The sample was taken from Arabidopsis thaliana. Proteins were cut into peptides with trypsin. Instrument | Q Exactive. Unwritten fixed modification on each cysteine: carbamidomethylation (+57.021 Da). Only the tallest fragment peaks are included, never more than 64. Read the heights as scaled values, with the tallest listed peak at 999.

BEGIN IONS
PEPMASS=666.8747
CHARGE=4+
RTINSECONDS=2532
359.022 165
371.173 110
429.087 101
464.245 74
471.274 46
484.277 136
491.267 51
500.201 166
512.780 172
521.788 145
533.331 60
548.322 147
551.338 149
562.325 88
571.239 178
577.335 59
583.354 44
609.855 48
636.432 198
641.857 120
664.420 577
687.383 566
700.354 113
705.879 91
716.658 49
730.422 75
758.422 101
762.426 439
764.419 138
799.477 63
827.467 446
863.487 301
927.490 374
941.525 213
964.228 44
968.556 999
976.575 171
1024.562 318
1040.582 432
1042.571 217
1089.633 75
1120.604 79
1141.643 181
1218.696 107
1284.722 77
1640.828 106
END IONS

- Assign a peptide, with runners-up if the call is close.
  RPIPSIYNTVLQELIVQQHLM(+15.99)R
Match confidence: near certain

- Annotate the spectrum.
  y5 at 700.354 | y7 at 927.490 | y7++ at 464.245 | y8 at 1040.582 | y9++ at 577.335 | y10++ at 641.857 | y11++ at 705.879 | y12++ at 762.426 | b5 at 551.338 | b6 at 664.420 | b7 at 827.467 | b8 at 941.525 | b8++ at 471.274 | b9 at 1042.571 | b9++ at 521.788 | b10 at 1141.643 | y6-CH4SO at 764.419 | y7-CH4SO at 863.487 | y8-CH4SO at 976.575 | y10-CH4SO at 1218.696 | y10-CH4SO++ at 609.855 | y12-CH4SO++ at 730.422 | b5-H2O at 533.331 | b9-H2O at 1024.562 | b9-H2O++ at 512.780 | b10-H2O++ at 562.325 | int(LQEL) at 484.277